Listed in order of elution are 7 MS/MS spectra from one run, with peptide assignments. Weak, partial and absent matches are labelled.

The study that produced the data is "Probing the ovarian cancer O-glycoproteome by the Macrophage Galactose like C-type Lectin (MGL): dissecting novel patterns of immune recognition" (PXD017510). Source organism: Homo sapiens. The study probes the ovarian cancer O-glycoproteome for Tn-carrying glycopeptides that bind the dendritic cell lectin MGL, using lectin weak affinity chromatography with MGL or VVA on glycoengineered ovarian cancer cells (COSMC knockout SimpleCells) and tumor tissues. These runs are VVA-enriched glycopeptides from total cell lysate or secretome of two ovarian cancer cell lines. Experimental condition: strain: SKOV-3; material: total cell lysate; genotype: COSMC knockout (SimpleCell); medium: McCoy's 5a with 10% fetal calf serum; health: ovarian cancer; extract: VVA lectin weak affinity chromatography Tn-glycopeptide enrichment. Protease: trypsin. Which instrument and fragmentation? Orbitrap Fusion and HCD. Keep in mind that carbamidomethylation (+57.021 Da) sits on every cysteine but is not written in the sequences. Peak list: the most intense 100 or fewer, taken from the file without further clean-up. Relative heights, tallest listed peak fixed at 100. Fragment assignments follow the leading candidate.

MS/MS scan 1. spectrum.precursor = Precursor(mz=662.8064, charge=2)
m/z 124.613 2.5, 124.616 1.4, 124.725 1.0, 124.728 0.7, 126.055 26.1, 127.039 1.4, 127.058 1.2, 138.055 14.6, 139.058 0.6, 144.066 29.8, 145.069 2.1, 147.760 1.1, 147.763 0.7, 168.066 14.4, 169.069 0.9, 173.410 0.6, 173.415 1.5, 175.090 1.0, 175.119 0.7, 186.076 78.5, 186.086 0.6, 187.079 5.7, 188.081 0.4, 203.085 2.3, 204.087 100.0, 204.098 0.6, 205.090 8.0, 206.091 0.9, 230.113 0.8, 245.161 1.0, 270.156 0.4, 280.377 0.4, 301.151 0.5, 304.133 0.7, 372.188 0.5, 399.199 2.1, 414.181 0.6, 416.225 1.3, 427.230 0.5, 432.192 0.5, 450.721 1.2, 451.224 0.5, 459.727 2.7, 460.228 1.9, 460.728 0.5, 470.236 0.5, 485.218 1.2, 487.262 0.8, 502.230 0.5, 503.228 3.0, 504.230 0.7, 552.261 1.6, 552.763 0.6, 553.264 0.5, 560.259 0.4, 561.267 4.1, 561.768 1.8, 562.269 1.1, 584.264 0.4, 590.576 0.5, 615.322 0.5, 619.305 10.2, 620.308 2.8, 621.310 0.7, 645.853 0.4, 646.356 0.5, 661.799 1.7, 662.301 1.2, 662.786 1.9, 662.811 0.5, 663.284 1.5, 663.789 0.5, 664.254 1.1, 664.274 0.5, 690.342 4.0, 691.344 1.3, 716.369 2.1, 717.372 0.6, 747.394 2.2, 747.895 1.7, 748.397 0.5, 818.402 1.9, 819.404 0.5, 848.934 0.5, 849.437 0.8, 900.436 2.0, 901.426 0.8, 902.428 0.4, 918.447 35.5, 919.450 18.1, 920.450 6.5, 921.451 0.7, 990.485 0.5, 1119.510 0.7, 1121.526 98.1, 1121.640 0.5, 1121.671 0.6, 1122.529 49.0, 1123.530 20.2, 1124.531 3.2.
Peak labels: none
Sequence: no peptide assigned
Measured neutral mass: 1323.598 Da

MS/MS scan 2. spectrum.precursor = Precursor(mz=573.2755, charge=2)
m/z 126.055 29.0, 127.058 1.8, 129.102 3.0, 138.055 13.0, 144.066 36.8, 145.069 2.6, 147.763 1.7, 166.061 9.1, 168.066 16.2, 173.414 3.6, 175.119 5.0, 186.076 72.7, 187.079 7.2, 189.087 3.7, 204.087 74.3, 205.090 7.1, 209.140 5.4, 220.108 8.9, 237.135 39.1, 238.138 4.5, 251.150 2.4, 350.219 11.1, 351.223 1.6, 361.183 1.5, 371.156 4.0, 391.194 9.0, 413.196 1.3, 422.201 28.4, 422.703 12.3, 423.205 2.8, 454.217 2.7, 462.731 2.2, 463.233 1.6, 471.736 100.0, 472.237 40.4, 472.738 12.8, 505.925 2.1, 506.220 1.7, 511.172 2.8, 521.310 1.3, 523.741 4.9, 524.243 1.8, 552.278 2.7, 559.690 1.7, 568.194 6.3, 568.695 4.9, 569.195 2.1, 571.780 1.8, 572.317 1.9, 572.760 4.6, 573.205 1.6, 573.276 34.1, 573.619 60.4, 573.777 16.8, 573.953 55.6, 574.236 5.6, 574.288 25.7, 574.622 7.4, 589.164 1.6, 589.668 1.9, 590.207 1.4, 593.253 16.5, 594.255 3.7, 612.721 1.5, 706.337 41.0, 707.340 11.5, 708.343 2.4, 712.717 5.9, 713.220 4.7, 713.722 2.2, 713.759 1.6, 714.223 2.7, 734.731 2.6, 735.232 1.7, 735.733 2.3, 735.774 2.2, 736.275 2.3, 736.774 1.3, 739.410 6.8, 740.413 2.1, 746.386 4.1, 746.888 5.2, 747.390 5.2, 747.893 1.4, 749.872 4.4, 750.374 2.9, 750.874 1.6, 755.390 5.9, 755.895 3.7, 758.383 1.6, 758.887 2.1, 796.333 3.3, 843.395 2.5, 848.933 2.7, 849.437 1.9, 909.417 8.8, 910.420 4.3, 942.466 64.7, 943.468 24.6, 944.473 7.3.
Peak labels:
175.119  y1 +R
391.194  y3 +SE
506.220  y4 +D
593.253  y5 +S
706.337  y6 +L
843.395  y7 +H
422.201  y7 2+
237.135  b2 +VH
350.219  b3 +L
552.278  b5 +SD
413.196  y7-H2O 2+
209.140  a2
138.055  HexNAc fragment
144.066  HexNAc fragment
168.066  HexNAc-2H2O
186.076  HexNAc-H2O
204.087  HexNAc
471.736  Y0 2+
942.466  Y0
573.276  precursor 2+
251.150  int(HL)
145.069  HexNAc fragment isotope
187.079  HexNAc-H2O isotope
205.090  HexNAc isotope
238.138  b2 isotope
351.223  b3 isotope
422.703  y7 2+ isotope
423.205  y7 2+ 2nd isotope
472.237  Y0 2+ isotope
472.738  Y0 2+ 2nd isotope
573.777  precursor 2+ isotope
594.255  y5 isotope
707.340  y6 isotope
708.343  y6 2nd isotope
943.468  Y0 isotope
944.473  Y0 2nd isotope
Sequence: VHLSDSER with O-linked sugar of composition HexNAc1 (+203.079 Da) (unlocalised) - 0.90
Measured neutral mass: 1144.536 Da

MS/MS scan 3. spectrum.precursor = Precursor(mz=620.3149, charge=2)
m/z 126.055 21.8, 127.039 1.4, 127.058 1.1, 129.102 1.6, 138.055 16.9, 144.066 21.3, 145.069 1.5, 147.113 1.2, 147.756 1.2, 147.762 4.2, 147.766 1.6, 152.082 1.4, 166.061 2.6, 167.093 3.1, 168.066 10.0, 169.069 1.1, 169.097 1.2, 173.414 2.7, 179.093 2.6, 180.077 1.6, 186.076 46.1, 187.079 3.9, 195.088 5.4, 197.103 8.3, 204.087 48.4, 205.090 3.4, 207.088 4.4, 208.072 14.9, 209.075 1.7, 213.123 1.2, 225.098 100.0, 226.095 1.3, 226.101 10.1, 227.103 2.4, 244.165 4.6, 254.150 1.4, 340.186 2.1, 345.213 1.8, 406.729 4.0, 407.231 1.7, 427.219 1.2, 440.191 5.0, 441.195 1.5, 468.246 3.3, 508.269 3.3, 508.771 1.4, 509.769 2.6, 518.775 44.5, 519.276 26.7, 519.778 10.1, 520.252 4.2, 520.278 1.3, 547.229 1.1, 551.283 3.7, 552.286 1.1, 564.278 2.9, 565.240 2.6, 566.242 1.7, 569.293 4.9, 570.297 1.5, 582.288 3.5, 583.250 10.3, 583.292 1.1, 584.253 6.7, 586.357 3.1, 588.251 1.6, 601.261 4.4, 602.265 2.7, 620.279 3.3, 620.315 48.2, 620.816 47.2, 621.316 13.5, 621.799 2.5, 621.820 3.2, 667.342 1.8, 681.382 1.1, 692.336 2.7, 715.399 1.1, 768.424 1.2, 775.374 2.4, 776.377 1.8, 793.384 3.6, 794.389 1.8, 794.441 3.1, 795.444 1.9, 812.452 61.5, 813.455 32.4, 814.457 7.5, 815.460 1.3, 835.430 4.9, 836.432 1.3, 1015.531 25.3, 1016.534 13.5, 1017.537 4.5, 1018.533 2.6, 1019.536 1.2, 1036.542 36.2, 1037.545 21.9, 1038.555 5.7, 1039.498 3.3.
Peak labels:
147.113  y1 +K
244.165  y2 +P
345.213  y3 +T
586.357  y5 +LQ
715.399  y6 +E
812.452  y7 +P
406.729  y7 2+
225.098  b2 +SH
564.278  b5 +PEL
692.336  b6 +Q
793.384  b7 +T
129.102  y1-H2O
794.441  y7-H2O
207.088  b2-H2O
775.374  b7-H2O
197.103  a2
138.055  HexNAc fragment
144.066  HexNAc fragment
168.066  HexNAc-2H2O
186.076  HexNAc-H2O
204.087  HexNAc
518.775  Y0 2+
1036.542  Y0
620.315  precursor 2+
227.103  int(PE)
340.186  int(PEL)
468.246  int(PELQ)
569.293  int(PELQT)
145.069  HexNAc fragment isotope
169.069  HexNAc-2H2O isotope
187.079  HexNAc-H2O isotope
205.090  HexNAc isotope
226.101  b2 isotope
407.231  y7 2+ isotope
519.276  Y0 2+ isotope
519.778  Y0 2+ 2nd isotope
520.278  Y0 2+ 3rd isotope
570.297  int(PELQT) isotope
620.816  precursor 2+ isotope
621.316  precursor 2+ 2nd isotope
621.820  precursor 2+ 3rd isotope
776.377  b7-H2O isotope
794.389  b7 isotope
795.444  y7-H2O isotope
813.455  y7 isotope
814.457  y7 2nd isotope
815.460  y7 3rd isotope
1037.545  Y0 isotope
1038.555  Y0 2nd isotope
Sequence: SHPELQTPK and O-linked sugar of composition HexNAc1 (+203.079 Da), position not fixed by the fragments - 0.90
Measured neutral mass: 1238.615 Da

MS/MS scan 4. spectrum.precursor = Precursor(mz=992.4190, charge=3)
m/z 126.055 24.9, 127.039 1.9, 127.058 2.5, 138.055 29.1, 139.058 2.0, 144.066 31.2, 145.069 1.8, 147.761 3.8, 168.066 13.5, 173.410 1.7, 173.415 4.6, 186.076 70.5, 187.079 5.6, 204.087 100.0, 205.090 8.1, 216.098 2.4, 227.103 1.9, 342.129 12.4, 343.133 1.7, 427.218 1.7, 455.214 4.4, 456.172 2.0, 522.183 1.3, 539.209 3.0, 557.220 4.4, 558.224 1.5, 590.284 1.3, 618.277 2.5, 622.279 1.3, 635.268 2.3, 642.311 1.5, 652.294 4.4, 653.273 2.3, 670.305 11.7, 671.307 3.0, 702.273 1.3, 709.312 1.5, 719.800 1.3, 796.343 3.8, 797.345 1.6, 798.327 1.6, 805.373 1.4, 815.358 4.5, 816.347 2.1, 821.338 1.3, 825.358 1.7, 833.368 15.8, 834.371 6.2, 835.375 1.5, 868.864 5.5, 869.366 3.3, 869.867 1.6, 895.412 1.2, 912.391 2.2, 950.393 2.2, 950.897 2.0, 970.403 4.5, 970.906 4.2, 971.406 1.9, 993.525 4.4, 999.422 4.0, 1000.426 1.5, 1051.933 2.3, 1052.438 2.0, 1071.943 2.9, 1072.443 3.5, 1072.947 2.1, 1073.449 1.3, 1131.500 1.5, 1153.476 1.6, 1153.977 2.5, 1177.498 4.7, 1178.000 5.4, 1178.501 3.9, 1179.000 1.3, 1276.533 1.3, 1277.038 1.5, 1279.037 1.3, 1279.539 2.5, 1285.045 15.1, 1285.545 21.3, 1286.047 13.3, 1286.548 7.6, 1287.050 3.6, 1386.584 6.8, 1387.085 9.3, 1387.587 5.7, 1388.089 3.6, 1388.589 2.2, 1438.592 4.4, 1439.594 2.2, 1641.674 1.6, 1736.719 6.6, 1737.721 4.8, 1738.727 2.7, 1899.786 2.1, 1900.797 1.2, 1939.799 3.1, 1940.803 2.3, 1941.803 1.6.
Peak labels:
622.279  y6
709.312  y7 +S
796.343  y8 +S
895.412  y9 +V
1438.592  y14
719.800  y14 2+
1736.719  y17 +PSN
868.864  y17 2+
1899.786  y18 +Y
950.393  y18 2+
1177.498  y22 2+
216.098  b2 +TN
557.220  b5 +PED
670.305  b6 +I
833.368  b7 +Y
1131.500  b10 +PSN
539.209  b5-H2O
652.294  b6-H2O
653.273  b6-NH3
815.358  b7-H2O
816.347  b7-NH3
642.311  a6
805.373  a7
138.055  HexNAc fragment
144.066  HexNAc fragment
168.066  HexNAc-2H2O
186.076  HexNAc-H2O
204.087  HexNAc
1285.045  Y0 2+
1386.584  Y1 2+
227.103  int(PE)
342.129  int(PED)
455.214  int(PEDI)
456.172  int(NPED)
618.277  int(PEDIY)
139.058  HexNAc fragment isotope
145.069  HexNAc fragment isotope
187.079  HexNAc-H2O isotope
205.090  HexNAc isotope
343.133  int(PED) isotope
558.224  b5 isotope
671.307  b6 isotope
797.345  y8 isotope
834.371  b7 isotope
835.375  b7 2nd isotope
869.366  y17 2+ isotope
869.867  y17 2+ 2nd isotope
950.897  y18 2+ isotope
1178.000  y22 2+ isotope
1178.501  y22 2+ 2nd isotope
1179.000  y22 2+ 3rd isotope
1285.545  Y0 2+ isotope
1286.047  Y0 2+ 2nd isotope
1286.548  Y0 2+ 3rd isotope
1387.085  Y1 2+ isotope
1387.587  Y1 2+ 2nd isotope
1388.089  Y1 2+ 3rd isotope
1439.594  y14 isotope
1737.721  y17 isotope
1738.727  y17 2nd isotope
1900.797  y18 isotope
Sequence: TNPEDIYPSNPTDDDVSSGSSSER and O-linked sugar of composition HexNAc2 (+406.159 Da), position not fixed by the fragments - 0.90
Measured neutral mass: 2974.235 Da

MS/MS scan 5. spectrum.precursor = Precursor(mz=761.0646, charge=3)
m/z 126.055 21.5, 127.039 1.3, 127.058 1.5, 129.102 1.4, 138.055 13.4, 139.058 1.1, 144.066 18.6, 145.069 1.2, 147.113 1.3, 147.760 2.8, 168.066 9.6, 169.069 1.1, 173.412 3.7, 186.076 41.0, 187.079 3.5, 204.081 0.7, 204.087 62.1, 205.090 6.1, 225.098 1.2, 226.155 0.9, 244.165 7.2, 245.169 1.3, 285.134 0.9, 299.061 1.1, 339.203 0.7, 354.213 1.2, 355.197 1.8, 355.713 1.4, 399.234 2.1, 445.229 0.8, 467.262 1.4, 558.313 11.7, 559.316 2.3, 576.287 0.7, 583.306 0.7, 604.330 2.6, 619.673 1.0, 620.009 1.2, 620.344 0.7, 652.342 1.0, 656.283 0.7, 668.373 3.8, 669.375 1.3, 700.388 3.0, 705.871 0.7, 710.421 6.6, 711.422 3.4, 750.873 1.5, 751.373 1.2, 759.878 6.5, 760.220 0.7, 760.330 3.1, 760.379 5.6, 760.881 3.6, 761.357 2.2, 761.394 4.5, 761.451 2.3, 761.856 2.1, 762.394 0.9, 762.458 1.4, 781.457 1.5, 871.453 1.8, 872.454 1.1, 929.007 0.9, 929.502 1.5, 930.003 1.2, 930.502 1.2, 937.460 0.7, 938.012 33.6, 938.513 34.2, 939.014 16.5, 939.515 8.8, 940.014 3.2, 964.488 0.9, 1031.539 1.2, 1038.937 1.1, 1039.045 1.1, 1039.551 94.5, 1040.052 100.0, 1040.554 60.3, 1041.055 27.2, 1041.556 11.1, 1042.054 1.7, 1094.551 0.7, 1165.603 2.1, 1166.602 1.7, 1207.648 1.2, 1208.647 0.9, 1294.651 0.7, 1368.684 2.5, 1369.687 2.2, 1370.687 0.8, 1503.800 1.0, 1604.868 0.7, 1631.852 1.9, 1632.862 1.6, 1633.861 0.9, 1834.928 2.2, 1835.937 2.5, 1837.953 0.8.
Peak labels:
147.113  y1 +K
244.165  y2 +P
710.421  y7
355.713  y7 2+
781.457  y8 +A
1207.648  y12
604.330  y12 2+
399.234  b3 +RLE
668.373  b6 +PTA
1165.603  b11
1503.800  b15
1631.852  b16 +Q
129.102  y1-H2O
226.155  y2-H2O
354.213  y3-H2O
355.197  y3-NH3
138.055  HexNAc fragment
144.066  HexNAc fragment
168.066  HexNAc-2H2O
186.076  HexNAc-H2O
204.087  HexNAc
938.012  Y0 2+
1039.551  Y1 2+
339.203  int(APGL)
467.262  int(PGLAQ)
139.058  HexNAc fragment isotope
145.069  HexNAc fragment isotope
169.069  HexNAc-2H2O isotope
187.079  HexNAc-H2O isotope
205.090  HexNAc isotope
245.169  y2 isotope
669.375  b6 isotope
711.422  y7 isotope
938.513  Y0 2+ isotope
939.014  Y0 2+ 2nd isotope
939.515  Y0 2+ 3rd isotope
1040.052  Y1 2+ isotope
1040.554  Y1 2+ 2nd isotope
1041.055  Y1 2+ 3rd isotope
1166.602  b11 isotope
1208.647  y12 isotope
1632.862  b16 isotope
1633.861  b16 2nd isotope
Sequence: RLEPTAPPTMAPGLAQPK with O-linked sugar of composition HexNAc2 (+406.159 Da) (unlocalised) - 0.90
Measured neutral mass: 2280.172 Da

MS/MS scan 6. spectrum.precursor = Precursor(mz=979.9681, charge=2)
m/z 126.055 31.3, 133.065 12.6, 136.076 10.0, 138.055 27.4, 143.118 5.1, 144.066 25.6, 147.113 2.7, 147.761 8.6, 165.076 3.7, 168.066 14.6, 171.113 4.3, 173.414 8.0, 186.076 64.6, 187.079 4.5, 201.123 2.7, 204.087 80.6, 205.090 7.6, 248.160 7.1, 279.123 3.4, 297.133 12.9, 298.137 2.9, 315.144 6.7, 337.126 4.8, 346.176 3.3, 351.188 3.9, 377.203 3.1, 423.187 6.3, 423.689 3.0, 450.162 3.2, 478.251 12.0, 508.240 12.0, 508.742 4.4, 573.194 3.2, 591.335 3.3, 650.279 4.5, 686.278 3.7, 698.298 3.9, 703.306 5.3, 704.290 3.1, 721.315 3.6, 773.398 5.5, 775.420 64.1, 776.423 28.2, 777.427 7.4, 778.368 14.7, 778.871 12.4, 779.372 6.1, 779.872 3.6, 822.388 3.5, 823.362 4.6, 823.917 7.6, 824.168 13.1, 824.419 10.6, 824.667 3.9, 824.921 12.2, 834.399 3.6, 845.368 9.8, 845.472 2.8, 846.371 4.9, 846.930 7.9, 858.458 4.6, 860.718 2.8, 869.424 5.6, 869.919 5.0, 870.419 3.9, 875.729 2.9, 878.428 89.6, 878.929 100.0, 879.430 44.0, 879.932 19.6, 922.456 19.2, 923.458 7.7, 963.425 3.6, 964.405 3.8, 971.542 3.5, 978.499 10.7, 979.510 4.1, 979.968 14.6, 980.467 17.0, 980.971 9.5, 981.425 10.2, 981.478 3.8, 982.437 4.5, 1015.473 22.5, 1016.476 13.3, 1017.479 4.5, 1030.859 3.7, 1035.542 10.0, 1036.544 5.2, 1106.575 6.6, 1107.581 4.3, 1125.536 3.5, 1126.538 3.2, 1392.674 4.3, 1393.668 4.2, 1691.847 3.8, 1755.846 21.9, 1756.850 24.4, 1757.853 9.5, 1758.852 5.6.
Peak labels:
147.113  y1 +K
248.160  y2 +T
377.203  y3 +E
478.251  y4 +T
591.335  y5 +L
775.420  y7 +PS
922.456  y8 +M[Oxidation]
1035.542  y9 +L
1106.575  y10 +A
1392.674  y13 +GND
778.368  y14 2+ +Y
201.123  b2 +IS
650.279  b6
721.315  b7 +A
834.399  b8 +L
858.458  y8-CH4SO
971.542  y9-CH4SO
346.176  b3-H2O
703.306  b7-H2O
704.290  b7-NH3
963.425  b9-H2O
964.405  b9-NH3
138.055  HexNAc fragment
144.066  HexNAc fragment
168.066  HexNAc-2H2O
186.076  HexNAc-H2O
204.087  HexNAc
878.428  Y0 2+
1755.846  Y0
979.968  precursor 2+
450.162  int(YGND)
136.076  immonium Y
187.079  HexNAc-H2O isotope
205.090  HexNAc isotope
776.423  y7 isotope
777.427  y7 2nd isotope
778.871  y14 2+ isotope
779.372  y14 2+ 2nd isotope
779.872  y14 2+ 3rd isotope
878.929  Y0 2+ isotope
879.430  Y0 2+ 2nd isotope
879.932  Y0 2+ 3rd isotope
923.458  y8 isotope
980.467  precursor 2+ isotope
980.971  precursor 2+ 2nd isotope
981.478  precursor 2+ 3rd isotope
1036.544  y9 isotope
1107.581  y10 isotope
1393.668  y13 isotope
1756.850  Y0 isotope
1757.853  Y0 2nd isotope
1758.852  Y0 3rd isotope
Sequence: ISYGNDALM[Oxidation]PSLTETK + O-linked sugar of composition HexNAc1 (+203.079 Da) (site open) - 0.90
Measured neutral mass: 1957.922 Da

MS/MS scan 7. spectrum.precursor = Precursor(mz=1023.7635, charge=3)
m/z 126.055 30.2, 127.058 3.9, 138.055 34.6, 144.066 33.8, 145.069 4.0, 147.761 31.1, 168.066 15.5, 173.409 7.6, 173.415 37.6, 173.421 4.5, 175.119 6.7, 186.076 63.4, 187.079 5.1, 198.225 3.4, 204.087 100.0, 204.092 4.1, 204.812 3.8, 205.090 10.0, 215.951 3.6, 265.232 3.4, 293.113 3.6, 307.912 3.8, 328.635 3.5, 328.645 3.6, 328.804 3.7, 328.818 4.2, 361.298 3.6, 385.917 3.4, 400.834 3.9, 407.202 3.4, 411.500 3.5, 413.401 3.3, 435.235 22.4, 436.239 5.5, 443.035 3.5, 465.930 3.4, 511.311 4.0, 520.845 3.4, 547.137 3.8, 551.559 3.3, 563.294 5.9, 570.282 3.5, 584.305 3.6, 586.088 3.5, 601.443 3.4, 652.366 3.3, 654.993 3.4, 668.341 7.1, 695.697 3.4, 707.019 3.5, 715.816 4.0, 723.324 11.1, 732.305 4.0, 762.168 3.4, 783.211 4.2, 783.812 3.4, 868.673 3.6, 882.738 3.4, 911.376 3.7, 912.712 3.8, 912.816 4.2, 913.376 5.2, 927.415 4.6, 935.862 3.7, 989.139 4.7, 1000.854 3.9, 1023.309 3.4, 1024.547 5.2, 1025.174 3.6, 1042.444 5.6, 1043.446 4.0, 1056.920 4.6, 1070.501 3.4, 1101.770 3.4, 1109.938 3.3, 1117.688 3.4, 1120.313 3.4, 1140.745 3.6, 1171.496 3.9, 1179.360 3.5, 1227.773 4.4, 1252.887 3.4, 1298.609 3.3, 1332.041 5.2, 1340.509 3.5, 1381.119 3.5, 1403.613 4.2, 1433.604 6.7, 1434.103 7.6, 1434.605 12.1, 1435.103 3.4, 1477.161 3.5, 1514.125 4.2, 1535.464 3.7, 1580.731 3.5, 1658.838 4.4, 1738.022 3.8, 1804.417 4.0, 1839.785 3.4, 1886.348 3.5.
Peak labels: none
Sequence: no peptide assigned
Measured neutral mass: 3068.269 Da